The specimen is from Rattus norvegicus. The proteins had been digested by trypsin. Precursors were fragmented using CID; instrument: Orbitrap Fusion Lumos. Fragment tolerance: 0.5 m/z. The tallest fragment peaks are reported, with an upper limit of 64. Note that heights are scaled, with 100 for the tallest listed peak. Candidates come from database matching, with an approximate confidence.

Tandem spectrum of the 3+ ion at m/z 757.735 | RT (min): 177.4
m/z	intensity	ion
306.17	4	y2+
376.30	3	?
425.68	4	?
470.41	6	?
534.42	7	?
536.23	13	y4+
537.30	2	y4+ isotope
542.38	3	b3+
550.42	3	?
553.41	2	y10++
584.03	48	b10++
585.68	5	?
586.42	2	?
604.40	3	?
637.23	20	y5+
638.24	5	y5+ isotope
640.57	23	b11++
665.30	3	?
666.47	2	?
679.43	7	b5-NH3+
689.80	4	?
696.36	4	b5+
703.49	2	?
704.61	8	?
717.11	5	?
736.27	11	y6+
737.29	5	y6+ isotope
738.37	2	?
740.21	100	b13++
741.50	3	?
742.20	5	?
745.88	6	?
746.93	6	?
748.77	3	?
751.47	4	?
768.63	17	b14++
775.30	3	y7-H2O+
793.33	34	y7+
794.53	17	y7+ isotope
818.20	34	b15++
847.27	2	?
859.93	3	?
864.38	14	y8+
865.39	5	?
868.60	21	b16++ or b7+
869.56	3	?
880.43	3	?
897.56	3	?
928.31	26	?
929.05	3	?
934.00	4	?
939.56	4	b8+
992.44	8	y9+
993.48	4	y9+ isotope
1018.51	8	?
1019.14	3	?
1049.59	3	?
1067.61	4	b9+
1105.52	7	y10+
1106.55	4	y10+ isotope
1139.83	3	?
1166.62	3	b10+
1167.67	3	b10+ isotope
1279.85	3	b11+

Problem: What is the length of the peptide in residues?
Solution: 20 residues.

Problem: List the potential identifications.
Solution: [TMT6plex]-ALQGPTAAQVLQAGVTDDMR
Match confidence: near certain, 99%

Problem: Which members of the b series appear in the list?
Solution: b3, b5, b8, b9, b10, b11, b13, b14 and b15.